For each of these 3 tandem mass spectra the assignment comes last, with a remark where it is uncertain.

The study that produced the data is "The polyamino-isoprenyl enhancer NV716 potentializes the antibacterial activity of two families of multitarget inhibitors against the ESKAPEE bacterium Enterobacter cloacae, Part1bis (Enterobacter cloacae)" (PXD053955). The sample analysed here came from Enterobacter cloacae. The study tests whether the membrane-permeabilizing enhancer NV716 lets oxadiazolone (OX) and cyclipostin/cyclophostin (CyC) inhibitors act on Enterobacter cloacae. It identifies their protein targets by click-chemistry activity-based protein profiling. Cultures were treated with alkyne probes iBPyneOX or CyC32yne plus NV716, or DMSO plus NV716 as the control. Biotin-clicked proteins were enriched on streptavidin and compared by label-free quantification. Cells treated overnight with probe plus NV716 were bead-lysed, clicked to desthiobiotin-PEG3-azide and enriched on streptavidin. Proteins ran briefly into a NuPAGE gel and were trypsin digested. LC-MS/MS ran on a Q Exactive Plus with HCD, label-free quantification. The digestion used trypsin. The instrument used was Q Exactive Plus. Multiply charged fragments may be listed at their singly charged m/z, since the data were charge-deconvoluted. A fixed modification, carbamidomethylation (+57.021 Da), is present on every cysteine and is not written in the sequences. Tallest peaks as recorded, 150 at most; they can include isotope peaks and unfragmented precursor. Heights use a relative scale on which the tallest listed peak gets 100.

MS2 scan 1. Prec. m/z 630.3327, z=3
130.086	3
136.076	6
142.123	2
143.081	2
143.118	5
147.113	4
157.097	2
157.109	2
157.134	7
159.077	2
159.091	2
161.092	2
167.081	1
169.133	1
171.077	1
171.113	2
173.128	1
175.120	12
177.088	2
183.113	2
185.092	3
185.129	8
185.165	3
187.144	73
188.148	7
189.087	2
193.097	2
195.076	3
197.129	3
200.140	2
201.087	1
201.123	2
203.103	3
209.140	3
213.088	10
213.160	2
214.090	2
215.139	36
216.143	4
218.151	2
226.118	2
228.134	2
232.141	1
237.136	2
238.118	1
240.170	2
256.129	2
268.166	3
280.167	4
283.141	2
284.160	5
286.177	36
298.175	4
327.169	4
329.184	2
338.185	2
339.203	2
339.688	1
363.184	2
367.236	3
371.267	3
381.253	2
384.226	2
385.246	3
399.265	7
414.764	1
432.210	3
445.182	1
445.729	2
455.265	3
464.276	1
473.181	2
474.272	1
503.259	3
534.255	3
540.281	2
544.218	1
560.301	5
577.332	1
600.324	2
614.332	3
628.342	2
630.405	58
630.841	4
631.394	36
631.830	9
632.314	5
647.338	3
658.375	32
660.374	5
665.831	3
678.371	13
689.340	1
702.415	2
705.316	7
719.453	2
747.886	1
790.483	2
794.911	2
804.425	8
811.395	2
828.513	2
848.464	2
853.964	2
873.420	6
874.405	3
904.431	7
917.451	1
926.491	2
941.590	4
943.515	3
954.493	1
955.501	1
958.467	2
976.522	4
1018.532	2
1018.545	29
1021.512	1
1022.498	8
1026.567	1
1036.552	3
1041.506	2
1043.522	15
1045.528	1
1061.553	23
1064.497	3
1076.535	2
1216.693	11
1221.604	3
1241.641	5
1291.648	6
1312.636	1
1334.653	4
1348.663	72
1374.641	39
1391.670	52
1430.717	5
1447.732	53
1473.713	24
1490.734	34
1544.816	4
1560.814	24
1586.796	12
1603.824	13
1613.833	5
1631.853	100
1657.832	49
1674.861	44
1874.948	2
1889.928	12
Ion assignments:
175.120,y(1)
338.185,y(2)
678.371,y(5)
339.688,y(5)^2+
445.729,y(7)^2+
1061.553,y(8)
632.314,y(10)^2+
1334.653,y(11)
1391.670,y(12)
1490.734,y(13)
1603.824,y(14)
1674.861,y(15)
215.139,b(2)
286.177,b(3)
399.265,b(4)
157.109,y(1)-H2O
873.420,y(7)-NH3
1374.641,y(12)-NH3
1473.713,y(13)-NH3
1586.796,y(14)-NH3
1657.832,y(15)-NH3
197.129,b(2)-H2O
268.166,b(3)-H2O
381.253,b(4)-H2O
187.144,a(2)
371.267,a(4)
157.097,internal-VG
157.134,internal-IA-CO
159.077,internal-AS
167.081,internal-PS-H2O
185.092,internal-PS
185.129,internal-IA
185.165,internal-LV-CO
213.088,internal-PD
213.160,internal-LV
228.134,internal-VGA
136.076,imm. Y
188.148,a(2) isotope
214.090,internal-PD isotope
216.143,b(2) isotope
Putative IDs: {"TIALVGASDK(carb)PDRPSYR": "80%"}

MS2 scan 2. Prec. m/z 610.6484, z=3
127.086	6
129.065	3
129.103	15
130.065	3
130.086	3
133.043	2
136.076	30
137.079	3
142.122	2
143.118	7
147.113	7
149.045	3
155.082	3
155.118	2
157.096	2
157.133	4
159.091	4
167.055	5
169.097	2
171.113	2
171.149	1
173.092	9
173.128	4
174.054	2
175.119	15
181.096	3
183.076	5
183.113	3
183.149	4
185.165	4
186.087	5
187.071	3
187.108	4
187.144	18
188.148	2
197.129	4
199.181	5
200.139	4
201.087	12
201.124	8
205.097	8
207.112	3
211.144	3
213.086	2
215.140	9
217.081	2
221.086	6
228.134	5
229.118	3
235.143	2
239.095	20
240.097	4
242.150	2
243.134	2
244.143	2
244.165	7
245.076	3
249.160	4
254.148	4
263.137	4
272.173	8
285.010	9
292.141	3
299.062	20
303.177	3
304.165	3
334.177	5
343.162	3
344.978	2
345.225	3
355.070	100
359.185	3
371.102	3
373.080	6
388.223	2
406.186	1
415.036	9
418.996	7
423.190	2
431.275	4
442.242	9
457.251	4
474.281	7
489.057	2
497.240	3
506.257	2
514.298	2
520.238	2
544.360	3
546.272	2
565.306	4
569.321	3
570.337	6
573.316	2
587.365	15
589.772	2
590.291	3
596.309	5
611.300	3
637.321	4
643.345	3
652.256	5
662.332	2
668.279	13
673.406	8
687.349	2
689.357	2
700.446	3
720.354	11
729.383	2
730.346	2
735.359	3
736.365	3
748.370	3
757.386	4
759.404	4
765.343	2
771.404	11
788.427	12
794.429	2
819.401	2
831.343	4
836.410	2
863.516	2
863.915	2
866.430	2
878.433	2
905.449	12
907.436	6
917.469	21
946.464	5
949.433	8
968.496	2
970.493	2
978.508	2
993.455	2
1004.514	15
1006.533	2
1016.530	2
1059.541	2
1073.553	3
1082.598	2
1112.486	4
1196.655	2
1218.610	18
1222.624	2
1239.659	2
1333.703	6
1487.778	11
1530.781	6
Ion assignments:
175.119,y(1)
303.177,y(2)
474.281,y(3)
587.365,y(4)
700.446,y(5)
863.516,y(6)
1239.659,y(9)
1530.781,y(12)
201.087,b(2)
457.251,y(3)-NH3
570.337,y(4)-NH3
1222.624,y(9)-NH3
757.386,y(12)-NH3^2+
183.076,b(2)-H2O
1112.486,b(10)-H2O
819.401,b(14)-H2O^2+
173.092,a(2)
136.076,imm. Y
137.079,imm. Y isotope
Putative IDs: {"EAVPGHNFDYLLK(carb)QR": "40%"}

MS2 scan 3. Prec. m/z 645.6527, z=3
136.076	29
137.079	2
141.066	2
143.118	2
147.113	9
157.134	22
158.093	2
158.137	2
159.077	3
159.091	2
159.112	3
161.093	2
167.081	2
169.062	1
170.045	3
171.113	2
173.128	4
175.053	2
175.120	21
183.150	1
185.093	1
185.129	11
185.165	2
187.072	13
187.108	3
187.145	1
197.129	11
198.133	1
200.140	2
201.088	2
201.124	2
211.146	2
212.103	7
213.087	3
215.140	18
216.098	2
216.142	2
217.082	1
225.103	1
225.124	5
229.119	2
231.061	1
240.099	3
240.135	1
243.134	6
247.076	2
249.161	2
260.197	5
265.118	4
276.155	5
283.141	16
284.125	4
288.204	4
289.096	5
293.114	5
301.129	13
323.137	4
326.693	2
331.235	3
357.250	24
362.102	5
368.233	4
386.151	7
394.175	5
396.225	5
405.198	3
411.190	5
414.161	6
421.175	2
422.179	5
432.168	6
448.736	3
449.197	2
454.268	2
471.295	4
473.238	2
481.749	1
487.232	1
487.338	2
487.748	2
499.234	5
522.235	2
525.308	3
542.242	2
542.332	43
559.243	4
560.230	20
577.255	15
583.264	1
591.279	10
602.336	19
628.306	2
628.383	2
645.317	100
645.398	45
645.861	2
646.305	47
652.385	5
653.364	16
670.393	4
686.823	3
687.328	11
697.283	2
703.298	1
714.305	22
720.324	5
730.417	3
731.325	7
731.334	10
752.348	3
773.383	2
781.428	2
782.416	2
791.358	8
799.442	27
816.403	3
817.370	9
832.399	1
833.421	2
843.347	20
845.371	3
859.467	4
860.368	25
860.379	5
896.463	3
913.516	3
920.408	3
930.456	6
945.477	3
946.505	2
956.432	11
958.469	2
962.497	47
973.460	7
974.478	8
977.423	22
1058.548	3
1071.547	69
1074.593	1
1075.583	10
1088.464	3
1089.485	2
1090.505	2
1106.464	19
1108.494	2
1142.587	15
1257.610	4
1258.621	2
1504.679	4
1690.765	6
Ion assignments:
147.113,y(1)
260.197,y(2)
331.235,y(3)
542.332,y(5)
670.393,y(6)
962.497,y(8)
481.749,y(8)^2+
1075.583,y(9)
301.129,b(2)
432.168,b(3)
560.230,b(4)
731.325,b(5)
860.368,b(6)
973.460,b(7)
487.232,b(7)^2+
525.308,y(5)-NH3
653.364,y(6)-NH3
781.428,y(7)-H2O
945.477,y(8)-NH3
473.238,y(8)-NH3^2+
1058.548,y(9)-NH3
414.161,b(3)-H2O
714.305,b(5)-NH3
843.347,b(6)-NH3
422.179,b(6)-NH3^2+
956.432,b(7)-NH3
283.141,internal-PNA
396.225,internal-PNAI
421.175,internal-YEQ
136.076,imm. Y
137.079,imm. Y isotope
974.478,b(7) isotope
Putative IDs: {"HYMQK(carb)EIYEQPNAIK": "90%"}
Monoisotopic mass: 1933.9356 Da; Bond coverage: 11 of 14; Taxon: Enterobacter cloacae; Residues the ladder does not order: H1-Y2, Y8-E9, P11-N12